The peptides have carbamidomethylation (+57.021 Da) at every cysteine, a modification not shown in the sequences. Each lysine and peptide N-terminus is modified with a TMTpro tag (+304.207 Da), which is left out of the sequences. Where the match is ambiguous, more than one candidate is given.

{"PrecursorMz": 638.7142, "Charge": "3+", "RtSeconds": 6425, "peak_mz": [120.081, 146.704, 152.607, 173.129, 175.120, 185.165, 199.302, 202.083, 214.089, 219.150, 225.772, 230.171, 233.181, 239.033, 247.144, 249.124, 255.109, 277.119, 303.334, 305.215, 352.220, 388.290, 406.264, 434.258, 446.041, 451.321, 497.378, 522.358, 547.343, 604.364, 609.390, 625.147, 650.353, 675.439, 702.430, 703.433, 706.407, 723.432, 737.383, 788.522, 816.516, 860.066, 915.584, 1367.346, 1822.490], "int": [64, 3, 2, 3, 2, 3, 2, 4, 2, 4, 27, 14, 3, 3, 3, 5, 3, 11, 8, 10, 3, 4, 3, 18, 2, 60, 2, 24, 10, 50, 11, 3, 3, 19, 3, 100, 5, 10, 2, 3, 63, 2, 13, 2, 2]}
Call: ELGVLVFENSAK
Est. probability: 0.99
PTMs: only the fixed ones | Molecular formula: C75[13C]14H146N16[15N]4O25 | Calculated mass: 1913.1119 Da | Error: +4.6 ppm | Stretches of unproven order: F7-E8
Marked peaks: 120.081 F immonium; 202.083 int(NS); 219.150 int(VF-CO); 247.144 int(VF); 249.124 int(FE-CO); 277.119 int(FE); 305.215 whole tag; 406.264 a1; 434.258 b1; 451.321 y1; 522.358 y2; 547.343 b2; 604.364 b3; 609.390 y3; 675.439 a4; 703.433 b4; 706.407 y4-NH3; 723.432 y4; 788.522 a5; 816.516 b5; 915.584 b6

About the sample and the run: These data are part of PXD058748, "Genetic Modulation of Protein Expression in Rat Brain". The analysed material came from Rattus norvegicus. Conditions of this sample: material: whole brain. Cleavage enzyme: trypsin. For these measurements the instrument was Orbitrap Fusion and fragmentation was done by HCD.